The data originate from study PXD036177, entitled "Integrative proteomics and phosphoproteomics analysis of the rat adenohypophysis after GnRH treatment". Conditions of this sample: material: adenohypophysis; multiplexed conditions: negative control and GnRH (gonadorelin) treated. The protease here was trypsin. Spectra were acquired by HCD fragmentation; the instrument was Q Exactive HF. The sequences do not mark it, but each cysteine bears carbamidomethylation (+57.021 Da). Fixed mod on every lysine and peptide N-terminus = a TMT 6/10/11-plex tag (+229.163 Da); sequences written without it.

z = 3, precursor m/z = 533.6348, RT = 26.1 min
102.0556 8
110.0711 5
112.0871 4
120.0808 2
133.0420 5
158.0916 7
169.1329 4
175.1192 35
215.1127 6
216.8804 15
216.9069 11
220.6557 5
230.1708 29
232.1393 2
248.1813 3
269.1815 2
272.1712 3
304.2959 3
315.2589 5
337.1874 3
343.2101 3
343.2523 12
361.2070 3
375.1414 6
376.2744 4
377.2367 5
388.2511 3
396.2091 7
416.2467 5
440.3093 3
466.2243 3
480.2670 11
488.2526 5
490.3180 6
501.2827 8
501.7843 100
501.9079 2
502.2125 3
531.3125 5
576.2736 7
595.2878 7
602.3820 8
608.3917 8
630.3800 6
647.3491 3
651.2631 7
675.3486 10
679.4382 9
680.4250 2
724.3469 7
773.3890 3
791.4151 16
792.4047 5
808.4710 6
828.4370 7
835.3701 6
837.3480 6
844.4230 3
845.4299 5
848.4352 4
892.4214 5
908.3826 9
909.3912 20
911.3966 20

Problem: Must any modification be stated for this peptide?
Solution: No modifications to list.

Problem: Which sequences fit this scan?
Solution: LPPAAEPVDHAPR
Chance of being right: 99%

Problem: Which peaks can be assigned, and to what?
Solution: imm(E) at 102.0556, imm(H) at 110.0711, imm(R-NH3) at 112.0871, y1-NH3 at 158.0916, y1 at 175.1192, intact tag at 230.1708, y2 at 272.1712, a1 at 315.2589, int PPAA at 337.1874, y3 at 343.2101, b1 at 343.2523, y7^2+ at 396.2091, b2 at 440.3093, y4 at 480.2670, y5 at 595.2878, b4 at 608.3917, b5 at 679.4382, y7 at 791.4151, b6 at 808.4710

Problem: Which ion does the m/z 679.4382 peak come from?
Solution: m/z 679.4382 is b5: the first 5 residues (LPPAA), charge 1+.

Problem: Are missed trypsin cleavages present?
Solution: Missed cleavages: none.